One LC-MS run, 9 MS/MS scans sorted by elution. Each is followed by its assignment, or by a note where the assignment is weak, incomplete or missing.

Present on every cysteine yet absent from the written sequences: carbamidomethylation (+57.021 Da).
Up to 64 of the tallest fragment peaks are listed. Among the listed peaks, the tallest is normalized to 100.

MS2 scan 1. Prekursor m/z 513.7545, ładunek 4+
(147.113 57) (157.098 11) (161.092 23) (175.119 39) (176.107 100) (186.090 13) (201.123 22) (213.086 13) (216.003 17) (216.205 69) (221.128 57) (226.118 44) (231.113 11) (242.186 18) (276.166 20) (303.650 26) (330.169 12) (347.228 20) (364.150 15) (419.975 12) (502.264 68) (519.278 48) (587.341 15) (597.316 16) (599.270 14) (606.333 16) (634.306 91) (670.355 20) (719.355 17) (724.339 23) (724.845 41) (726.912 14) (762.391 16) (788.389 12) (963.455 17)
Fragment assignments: [(634.306, "y6"), (147.113, "y1"), (221.128, "a2"), (519.278, "y5"), (724.845, "y13²⁺ M+1"), (724.339, "y13²⁺"), (347.228, "y3"), (242.186, "y2-H2O"), (762.391, "y7"), (364.150, "b3"), (788.389, "y14²⁺"), (231.113, "b2-H2O")]
Ranking:
1. FTDLKFSSYSNKN[+0.9840]GDSLK - 0.90
Calculated monoisotopic mass: 2050.9848 Da | Organism: Streptococcus mutans

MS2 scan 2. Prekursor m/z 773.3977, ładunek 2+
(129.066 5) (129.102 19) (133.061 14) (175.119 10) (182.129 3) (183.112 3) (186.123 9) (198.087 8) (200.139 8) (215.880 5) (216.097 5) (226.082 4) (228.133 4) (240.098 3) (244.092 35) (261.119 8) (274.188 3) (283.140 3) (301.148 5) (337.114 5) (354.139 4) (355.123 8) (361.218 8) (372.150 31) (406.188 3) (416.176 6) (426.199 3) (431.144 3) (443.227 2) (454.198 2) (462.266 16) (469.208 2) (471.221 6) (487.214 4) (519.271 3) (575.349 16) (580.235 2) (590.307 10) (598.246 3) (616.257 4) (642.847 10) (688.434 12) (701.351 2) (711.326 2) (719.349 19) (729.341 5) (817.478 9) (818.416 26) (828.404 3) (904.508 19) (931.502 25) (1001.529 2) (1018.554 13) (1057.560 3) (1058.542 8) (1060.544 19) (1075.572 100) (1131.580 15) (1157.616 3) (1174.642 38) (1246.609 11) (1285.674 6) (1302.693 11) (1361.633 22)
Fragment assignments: [(1075.572, "y10"), (1174.642, "y11"), (244.092, "b2"), (372.150, "b3"), (904.508, "y8"), (575.349, "y5"), (462.266, "y4"), (1018.554, "y9"), (688.434, "y6"), (1302.693, "y12"), (175.119, "y1"), (642.847, "y12-H2O²⁺"), (817.478, "y7"), (200.139, "internal-QV-CO"), (361.218, "y3"), (355.123, "b3-NH3"), (1058.542, "y10-NH3"), (471.221, "b4"), (1285.674, "y12-NH3"), (216.097, "a2"), (354.139, "b3-H2O"), (228.133, "internal-QV"), (226.082, "b2-H2O"), (274.188, "y2"), (1157.616, "y11-NH3"), (1057.560, "y10-H2O"), (1001.529, "y9-NH3"), (443.227, "a4")]
Ranking:
1. NQ[+0.9840]QVGNSEIITSVR - 0.60
2. N[+0.9840]QQVGNSEIITSVR - 0.40
The doubt is over which residue is modified.

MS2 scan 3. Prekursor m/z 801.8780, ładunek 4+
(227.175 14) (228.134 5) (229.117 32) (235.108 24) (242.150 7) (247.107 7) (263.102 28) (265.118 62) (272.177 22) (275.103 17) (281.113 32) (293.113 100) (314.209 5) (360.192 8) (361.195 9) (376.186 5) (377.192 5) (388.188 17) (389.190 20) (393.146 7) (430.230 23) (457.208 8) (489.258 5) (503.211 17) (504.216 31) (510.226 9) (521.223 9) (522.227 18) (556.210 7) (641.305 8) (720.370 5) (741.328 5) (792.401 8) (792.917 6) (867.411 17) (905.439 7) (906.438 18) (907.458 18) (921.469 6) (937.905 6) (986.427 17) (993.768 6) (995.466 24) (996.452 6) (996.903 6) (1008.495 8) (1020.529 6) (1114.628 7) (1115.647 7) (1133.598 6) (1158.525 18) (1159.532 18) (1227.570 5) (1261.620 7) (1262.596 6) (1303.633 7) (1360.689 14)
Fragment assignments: [(995.466, "y7"), (1159.532, "y8 M+1"), (1158.525, "y8"), (867.411, "y6"), (227.175, "b2"), (361.195, "y2"), (1020.529, "b9"), (921.469, "b8"), (1133.598, "b10"), (314.209, "b3"), (489.258, "y3")]
Ranking:
1. ILSVENDKVLTPEGGDGYHYQSYQQWR plus a sodium ion in place of a proton (+21.982 Da), site not determined - 0.40

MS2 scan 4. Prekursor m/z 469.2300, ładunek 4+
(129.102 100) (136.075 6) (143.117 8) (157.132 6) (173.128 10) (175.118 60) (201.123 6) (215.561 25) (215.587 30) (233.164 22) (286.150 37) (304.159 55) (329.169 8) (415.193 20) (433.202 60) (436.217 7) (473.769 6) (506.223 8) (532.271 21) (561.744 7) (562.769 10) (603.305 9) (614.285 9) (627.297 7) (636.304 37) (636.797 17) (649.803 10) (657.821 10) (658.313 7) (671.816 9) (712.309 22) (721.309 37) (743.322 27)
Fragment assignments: [(175.118, "y1"), (433.202, "y3"), (304.159, "y2"), (636.304, "b11²⁺"), (286.150, "y2-H2O"), (743.322, "y13²⁺"), (233.164, "a2"), (532.271, "y4"), (415.193, "y3-H2O"), (562.769, "b10-H2O²⁺"), (603.305, "y5"), (671.816, "b12²⁺"), (627.297, "b11-H2O²⁺")]
Ranking:
1. FLKPGFEAITEAVEER with a calcium ion in place of two protons (+37.947 Da); the site is not settled - 0.40

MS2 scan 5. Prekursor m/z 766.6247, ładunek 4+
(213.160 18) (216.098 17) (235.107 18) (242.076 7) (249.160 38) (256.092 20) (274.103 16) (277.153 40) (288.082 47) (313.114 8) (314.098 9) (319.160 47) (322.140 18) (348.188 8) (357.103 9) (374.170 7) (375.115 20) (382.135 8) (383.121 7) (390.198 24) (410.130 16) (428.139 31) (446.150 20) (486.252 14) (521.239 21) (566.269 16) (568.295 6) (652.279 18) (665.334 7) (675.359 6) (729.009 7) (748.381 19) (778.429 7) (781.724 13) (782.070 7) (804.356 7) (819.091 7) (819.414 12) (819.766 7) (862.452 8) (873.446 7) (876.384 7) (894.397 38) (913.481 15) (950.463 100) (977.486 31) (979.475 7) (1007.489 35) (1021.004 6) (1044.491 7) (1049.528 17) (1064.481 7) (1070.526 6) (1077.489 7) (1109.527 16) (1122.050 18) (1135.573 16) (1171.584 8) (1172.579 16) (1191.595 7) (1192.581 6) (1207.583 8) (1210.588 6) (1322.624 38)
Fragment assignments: [(288.082, "b3"), (319.160, "y3"), (894.397, "y8"), (1007.489, "y9"), (428.139, "b5-H2O"), (390.198, "y4"), (521.239, "y5"), (375.115, "b4"), (446.150, "b5"), (256.092, "internal-DSA-H2O"), (748.381, "y20³⁺"), (652.279, "y6"), (322.140, "internal-SAY"), (1122.050, "y20²⁺"), (1135.573, "y10"), (274.103, "internal-DSA"), (357.103, "b4-H2O"), (348.188, "internal-AYL"), (1171.584, "y21²⁺"), (819.091, "y22³⁺"), (876.384, "y8-H2O"), (873.446, "y23³⁺"), (568.295, "y10²⁺")]
Ranking:
1. DGDSAYLVTNNHVVKDAEKLEIMMAN[+0.9840]GK - 0.85
Calculated monoisotopic mass: 3062.4689 Da | Organism: Streptococcus mutans

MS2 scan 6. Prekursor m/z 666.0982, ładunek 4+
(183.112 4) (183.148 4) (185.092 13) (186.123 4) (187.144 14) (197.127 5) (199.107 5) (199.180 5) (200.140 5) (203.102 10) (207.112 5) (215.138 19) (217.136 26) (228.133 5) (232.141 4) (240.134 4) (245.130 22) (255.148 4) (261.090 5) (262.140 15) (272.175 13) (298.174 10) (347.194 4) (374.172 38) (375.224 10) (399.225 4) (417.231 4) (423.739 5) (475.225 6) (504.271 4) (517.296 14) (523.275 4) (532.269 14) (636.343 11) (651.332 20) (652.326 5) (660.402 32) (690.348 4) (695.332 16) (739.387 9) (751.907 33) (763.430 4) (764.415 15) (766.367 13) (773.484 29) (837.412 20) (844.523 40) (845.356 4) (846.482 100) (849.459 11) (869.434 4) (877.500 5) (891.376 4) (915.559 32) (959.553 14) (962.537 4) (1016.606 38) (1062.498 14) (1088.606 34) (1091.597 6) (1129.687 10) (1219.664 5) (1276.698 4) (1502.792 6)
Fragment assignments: [(751.907, "y13²⁺"), (651.332, "y5"), (262.140, "y2"), (764.415, "y6"), (959.553, "y8-NH3"), (272.175, "a2"), (375.224, "y3"), (1502.792, "y13"), (1091.597, "y9"), (877.500, "y7"), (504.271, "y4"), (1276.698, "y11"), (845.356, "b7")]
Ranking:
1. WICEQAGVTLPEGKDVLLFELDK selected as M+1 - 0.90
Calculated monoisotopic mass: 2659.3567 Da | Organism: Streptococcus mutans

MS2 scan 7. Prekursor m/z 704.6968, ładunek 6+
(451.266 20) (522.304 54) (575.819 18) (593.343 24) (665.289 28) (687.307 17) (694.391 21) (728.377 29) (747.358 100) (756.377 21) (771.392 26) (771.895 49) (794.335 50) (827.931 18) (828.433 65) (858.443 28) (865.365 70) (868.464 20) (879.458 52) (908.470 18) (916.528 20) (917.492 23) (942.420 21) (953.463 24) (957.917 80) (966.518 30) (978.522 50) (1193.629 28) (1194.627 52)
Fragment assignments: [(865.365, "b8"), (522.304, "y4"), (879.458, "y8"), (978.522, "y9"), (794.335, "b7"), (966.518, "y18²⁺"), (858.443, "y16-H2O²⁺"), (665.289, "b6"), (593.343, "y5"), (694.391, "y6"), (451.266, "y3"), (908.470, "y17-NH3²⁺")]
Ranking:
1. SHPDEVEAPEGITFEVPTATAIVVN[+0.9840]GINKEVVGQTAAYIR - 0.70
2. SHPDEVEAPEGITFEVPTATAIVVNGIN[+0.9840]KEVVGQTAAYIR - 0.15
Organism: Streptococcus mutans

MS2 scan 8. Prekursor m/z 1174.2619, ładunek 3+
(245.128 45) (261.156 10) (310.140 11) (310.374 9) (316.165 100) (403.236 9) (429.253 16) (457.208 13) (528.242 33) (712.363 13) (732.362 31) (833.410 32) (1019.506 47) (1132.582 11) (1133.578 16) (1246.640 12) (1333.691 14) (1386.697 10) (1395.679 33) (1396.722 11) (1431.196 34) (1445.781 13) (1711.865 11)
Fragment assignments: [(316.165, "internal-PFA"), (1019.506, "y11"), (245.128, "internal-PF"), (1431.196, "y28²⁺"), (1395.679, "y27²⁺"), (528.242, "b5-H2O"), (833.410, "y9"), (732.362, "y8"), (1133.578, "y12 M+1"), (457.208, "b4-H2O"), (712.363, "b7-H2O"), (1445.781, "y15"), (1132.582, "y12"), (310.140, "b3-H2O"), (261.156, "y2"), (1386.697, "y27-H2O²⁺"), (403.236, "y4")]
Ranking:
1. ETPFALAGTEGWTLN[+0.9840]GYHQLSLISVTGSANAANK selected as M+1 - 0.80
2. ETPFALAGTEGWTLNGYHQLSLISVTGSANAANK selected as M+2 - 0.05
A deamidated peptide is hard to tell from a heavier isotope of the unmodified one.
Organism: Streptococcus mutans

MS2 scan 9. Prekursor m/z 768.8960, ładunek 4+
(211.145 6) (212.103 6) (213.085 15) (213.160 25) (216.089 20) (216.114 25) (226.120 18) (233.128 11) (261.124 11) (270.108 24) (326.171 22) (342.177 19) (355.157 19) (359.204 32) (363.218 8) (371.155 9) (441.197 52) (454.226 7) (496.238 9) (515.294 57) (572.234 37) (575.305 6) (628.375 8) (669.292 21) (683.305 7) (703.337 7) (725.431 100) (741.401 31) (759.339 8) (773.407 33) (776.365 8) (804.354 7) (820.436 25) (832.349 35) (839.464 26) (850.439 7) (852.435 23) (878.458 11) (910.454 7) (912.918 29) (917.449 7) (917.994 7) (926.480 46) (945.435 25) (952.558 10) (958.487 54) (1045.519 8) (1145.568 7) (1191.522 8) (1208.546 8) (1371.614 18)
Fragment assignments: [(725.431, "y7"), (515.294, "y5"), (958.487, "y18²⁺"), (441.197, "internal-PVED"), (926.480, "y18-CH4SO²⁺"), (572.234, "internal-PVEDM"), (773.407, "y14²⁺"), (359.204, "y3"), (213.160, "b2"), (270.108, "internal-PDG"), (852.435, "y16²⁺"), (326.171, "internal-PVE"), (669.292, "internal-PVEDMP"), (342.177, "y3-NH3"), (952.558, "y9"), (371.155, "internal-PDGT"), (363.218, "y7²⁺"), (628.375, "y6")]
Ranking:
1. IVPVEDMPYLPDGTPVDIM[+15.9949]LNPLGVPSR + a sodium ion in place of a proton (+21.982 Da) (site open) - 0.40

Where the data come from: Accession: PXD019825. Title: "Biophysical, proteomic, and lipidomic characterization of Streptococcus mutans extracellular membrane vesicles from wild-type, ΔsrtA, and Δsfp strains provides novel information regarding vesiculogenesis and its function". Sample origin: Streptococcus mutans serotype C. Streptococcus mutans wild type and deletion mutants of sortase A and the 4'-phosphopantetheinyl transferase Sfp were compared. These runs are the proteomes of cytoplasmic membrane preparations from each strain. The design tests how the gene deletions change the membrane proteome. Experimental condition: material: cytoplasmic membrane; medium: Terleckyj defined medium; genotype: srtA deletion. Peptides were generated by digestion with trypsin. Tandem mass spectra were obtained on Q Exactive HF.